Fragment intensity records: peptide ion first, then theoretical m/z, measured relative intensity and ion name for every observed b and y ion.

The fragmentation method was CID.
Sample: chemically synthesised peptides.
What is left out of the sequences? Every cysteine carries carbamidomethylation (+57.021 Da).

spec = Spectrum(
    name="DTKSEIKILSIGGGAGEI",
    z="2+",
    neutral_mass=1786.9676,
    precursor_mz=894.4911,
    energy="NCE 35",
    mz=[345.177, 389.203, 432.209, 446.225, 503.246, 560.267, 561.251, 643.372, 671.882, 673.352, 674.336, 678.890, 700.393, 735.912, 760.384, 764.422, 786.454, 802.430, 828.944, 836.978, 873.468, 915.515, 986.552, 1028.599, 1114.647, 1115.631, 1227.731, 1228.715, 1285.736, 1342.758, 1356.773, 1399.779, 1443.805, 1470.816, 1527.838],
    intensity=[2, 2, 3, 3, 5, 36, 16, 1, 2, 18, 29, 2, 3, 10, 41, 6, 11, 16, 41, 100, 23, 29, 14, 75, 37, 35, 22, 87, 11, 6, 7, 3, 18, 2, 1],
    assignment=["b3", "y4", "b4", "y5", "y6", "y7", "b5", "b12++", "b13++", "y8", "b6", "y14++", "b14++", "b15++", "y9", "b16++", "y16++", "b7", "b17++", "y17++", "y10", "b8", "y11", "b9", "y12", "b10", "y13", "b11", "b12", "b13", "y14", "b14", "y15", "b15", "b16"]
)

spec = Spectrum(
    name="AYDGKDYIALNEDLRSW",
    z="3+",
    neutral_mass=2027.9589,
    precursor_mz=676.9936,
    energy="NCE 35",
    mz=[205.097, 235.108, 292.129, 350.135, 448.230, 460.217, 463.716, 499.235, 516.759, 535.251, 552.278, 555.777, 561.314, 608.820, 612.798, 650.278, 734.833, 791.375, 805.384, 813.341, 840.423, 869.426, 897.936, 912.942, 919.427, 926.425, 997.463, 1032.511, 1103.548, 1110.547],
    intensity=[2, 1, 16, 1, 21, 4, 3, 13, 10, 2, 7, 23, 25, 3, 12, 1, 13, 20, 14, 3, 3, 100, 7, 49, 20, 11, 26, 3, 2, 8],
    assignment=["y1", "b2", "y2", "b3", "y3", "y7++", "b8++", "b9++", "y8++", "b5", "y9++", "b10++", "y4", "y10++", "b11++", "b6", "b13++", "b14++", "y6", "b7", "y14++", "b15++", "y15++", "b16++", "y7", "b8", "b9", "y8", "y9", "b10"]
)

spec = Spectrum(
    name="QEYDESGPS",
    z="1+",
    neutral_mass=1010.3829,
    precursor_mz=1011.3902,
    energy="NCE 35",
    mz=[347.156, 421.172, 476.199, 536.199, 591.226, 665.241, 752.273, 754.289, 809.295, 883.332, 906.348],
    intensity=[10, 7, 5, 11, 24, 49, 51, 55, 100, 6, 43],
    assignment=["y4", "b3", "y5", "b4", "y6", "b5", "b6", "y7", "b7", "y8", "b8"]
)

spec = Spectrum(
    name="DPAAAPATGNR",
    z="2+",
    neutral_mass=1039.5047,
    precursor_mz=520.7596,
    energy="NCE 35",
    mz=[213.087, 284.124, 308.164, 346.183, 355.161, 414.720, 426.198, 447.231, 463.246, 594.288, 615.321, 686.358, 695.336, 757.395, 828.432],
    intensity=[4, 22, 4, 4, 44, 3, 90, 4, 5, 2, 100, 61, 3, 21, 5],
    assignment=["b2", "b3", "y6++", "y3", "b4", "y9++", "b5", "y4", "y10++", "b7", "y6", "y7", "b8", "y8", "y9"]
)

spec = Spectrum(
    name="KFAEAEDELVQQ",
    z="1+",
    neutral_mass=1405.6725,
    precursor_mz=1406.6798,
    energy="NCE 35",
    mz=[476.250, 547.287, 676.330, 791.357, 920.400, 1033.484, 1131.516, 1132.552, 1260.611, 1278.585],
    intensity=[1, 2, 6, 17, 11, 34, 2, 100, 64, 3],
    assignment=["b4", "b5", "b6", "b7", "b8", "b9", "y10", "b10", "b11", "y11"]
)

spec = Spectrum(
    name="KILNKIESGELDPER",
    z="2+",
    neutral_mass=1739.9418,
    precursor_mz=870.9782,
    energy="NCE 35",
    mz=[355.270, 401.214, 451.714, 469.313, 516.241, 556.819, 572.778, 597.408, 629.325, 693.847, 710.492, 750.389, 758.368, 806.931, 815.389, 839.535, 902.421, 926.567, 983.588, 1031.464, 1112.631, 1144.548, 1225.715, 1272.643, 1340.742, 1386.686, 1499.770, 1566.837],
    intensity=[5, 85, 1, 7, 5, 4, 1, 12, 8, 9, 9, 20, 88, 14, 16, 15, 28, 5, 1, 43, 9, 47, 8, 18, 100, 49, 4, 8],
    assignment=["b3", "y3", "y8++", "b4", "y4", "b10++", "y10++", "b5", "y5", "y12++", "b6", "y13++", "y6", "y14++", "y7", "b7", "y8", "b8", "b9", "y9", "b10", "y10", "b11", "y11", "b12", "y12", "y13", "b14"]
)

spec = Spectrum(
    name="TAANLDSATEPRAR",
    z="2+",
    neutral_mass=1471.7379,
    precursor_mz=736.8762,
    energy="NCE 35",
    mz=[244.129, 246.156, 358.172, 444.238, 471.256, 499.310, 501.752, 558.294, 586.283, 614.302, 615.315, 628.353, 650.834, 673.315, 686.352, 729.400, 744.352, 800.437, 845.400, 887.469, 974.443, 1002.496, 1115.580, 1227.596, 1298.634],
    intensity=[1, 3, 4, 100, 6, 82, 6, 6, 17, 1, 8, 4, 17, 3, 5, 6, 2, 5, 3, 66, 8, 8, 1, 4, 8],
    assignment=["b3", "y2", "b4", "y8++", "b5", "y4", "y9++", "y10++", "b6", "b12++", "y11++", "y5", "y12++", "b7", "y13++", "y6", "b8", "y7", "b9", "y8", "b10", "y9", "y10", "b12", "b13"]
)

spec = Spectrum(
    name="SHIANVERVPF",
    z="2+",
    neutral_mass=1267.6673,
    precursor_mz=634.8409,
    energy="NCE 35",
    mz=[225.098, 263.139, 338.182, 362.207, 376.190, 409.219, 454.241, 503.775, 518.309, 523.262, 552.301, 591.325, 622.331, 647.351, 746.420, 751.373, 860.462, 907.474, 931.500, 1006.543, 1044.584],
    intensity=[15, 39, 18, 4, 1, 7, 13, 30, 7, 4, 23, 4, 9, 13, 7, 5, 15, 10, 37, 100, 24],
    assignment=["b2", "y2", "b3", "y3", "b7++", "b4", "b8++", "b9++", "y4", "b5", "b10++", "y10++", "b6", "y5", "y6", "b7", "y7", "b8", "y8", "b9", "y9"]
)

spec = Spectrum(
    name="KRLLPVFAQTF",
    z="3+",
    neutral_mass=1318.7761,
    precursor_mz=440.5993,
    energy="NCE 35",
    mz=[166.086, 256.189, 267.134, 304.716, 354.250, 427.784, 463.303, 511.371, 527.332, 577.856, 596.348],
    intensity=[20, 3, 9, 3, 16, 8, 6, 4, 34, 100, 2],
    assignment=["y1", "b4++", "y2", "b5++", "b6++", "b7++", "b8++", "b4", "b9++", "b10++", "y10++"]
)